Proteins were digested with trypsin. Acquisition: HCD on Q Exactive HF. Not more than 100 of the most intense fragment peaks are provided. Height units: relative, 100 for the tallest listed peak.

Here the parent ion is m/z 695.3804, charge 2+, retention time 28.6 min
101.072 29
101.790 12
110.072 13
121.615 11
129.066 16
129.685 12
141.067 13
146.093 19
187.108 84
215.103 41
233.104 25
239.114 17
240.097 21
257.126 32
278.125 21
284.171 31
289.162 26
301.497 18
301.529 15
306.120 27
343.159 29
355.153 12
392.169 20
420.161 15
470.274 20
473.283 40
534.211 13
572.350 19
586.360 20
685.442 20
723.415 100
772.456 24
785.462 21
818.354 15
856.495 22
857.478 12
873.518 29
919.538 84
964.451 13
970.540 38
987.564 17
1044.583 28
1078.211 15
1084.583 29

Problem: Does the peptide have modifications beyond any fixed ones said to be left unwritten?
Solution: None to report.

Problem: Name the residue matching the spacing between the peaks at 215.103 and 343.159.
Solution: A residue mass of 128.059, that of glutamine (Q), matches the observed gap of 128.056.

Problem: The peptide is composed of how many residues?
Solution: The peptide has 13 residues.

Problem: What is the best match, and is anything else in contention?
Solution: DVQQPVPGVSVHK
Probability: 99%

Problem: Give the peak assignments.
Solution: 284.171 y2 | 470.274 y4 | 723.415 y7 | 919.538 y9 | 215.103 b2 | 343.159 b3 | 187.108 a2 | 101.072 Q immonium | 110.072 H immonium
Probable co-eluting peptide: SGTTGNTSVIVAGAR [z=2] - 473.283 y5 | 873.518 y9 | 987.564 y10 | 1044.583 y11